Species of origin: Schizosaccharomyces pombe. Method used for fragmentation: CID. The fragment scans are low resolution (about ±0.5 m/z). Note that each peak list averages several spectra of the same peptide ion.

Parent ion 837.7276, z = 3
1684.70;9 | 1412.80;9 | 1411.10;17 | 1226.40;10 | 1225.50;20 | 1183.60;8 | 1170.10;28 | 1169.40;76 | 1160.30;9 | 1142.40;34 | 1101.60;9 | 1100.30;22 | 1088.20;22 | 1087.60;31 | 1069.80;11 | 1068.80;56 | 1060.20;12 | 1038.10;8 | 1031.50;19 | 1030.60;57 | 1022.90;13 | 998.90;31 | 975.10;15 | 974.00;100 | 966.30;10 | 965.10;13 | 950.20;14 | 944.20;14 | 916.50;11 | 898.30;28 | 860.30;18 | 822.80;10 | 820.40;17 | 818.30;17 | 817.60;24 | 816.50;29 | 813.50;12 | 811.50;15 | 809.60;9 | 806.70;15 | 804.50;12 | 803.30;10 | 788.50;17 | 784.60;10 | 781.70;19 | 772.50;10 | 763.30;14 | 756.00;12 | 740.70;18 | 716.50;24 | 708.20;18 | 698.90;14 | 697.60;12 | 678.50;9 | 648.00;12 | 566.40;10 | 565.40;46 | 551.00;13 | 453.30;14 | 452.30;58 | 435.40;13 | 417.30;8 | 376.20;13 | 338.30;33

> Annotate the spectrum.
338.30 y2 +YR, 452.30 y3 +N, 565.40 y4 +L, 678.50 y5 +L, 806.70 y6 +Q, 551.00 y8^2 +FM(+15.99), 708.20 y11^2 +QSV, 781.70 y12^2 +F, 898.30 y14^2 +SM(+15.99), 1068.80 y17^2 +PNE, 1142.40 y18^2 +F, 376.20 b3 +VEF, 716.50 b6 +PNE, 803.30 b7 +S, 1225.50 b10 +M(+15.99)FQ, 974.00 b16^2, 1030.60 b17^2 +L, 1087.60 b18^2 +N, 1169.40 b19^2 +Y, 788.50 y6-H2O, 648.00 b11-H2O^2, 697.60 b12-H2O^2, 965.10 b16-H2O^2, 1160.30 b19-H2O^2, 453.30 y3 M+1, 566.40 y4 M+1, 1226.40 b10 M+1

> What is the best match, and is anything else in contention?
VEFPNESM(+15.99)FQSVFM(+15.99)QLLNYR, probability 99%

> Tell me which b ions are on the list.
b3, b6, b7, b10, b16, b17, b18 and b19.

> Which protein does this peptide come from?
Large ribosomal subunit protein mL67 (mhr1, O60147), residues 64 to 83.

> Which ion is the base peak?
For m/z 974.00, the assignment is b16^2: the first 16 residues (VEFPNESMFQSVFMQL), charge 2+.

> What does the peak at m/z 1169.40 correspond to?
That's b19^2 at m/z 1169.40, in other words the first 19 residues (VEFPNESMFQSVFMQLLNY), charge 2+.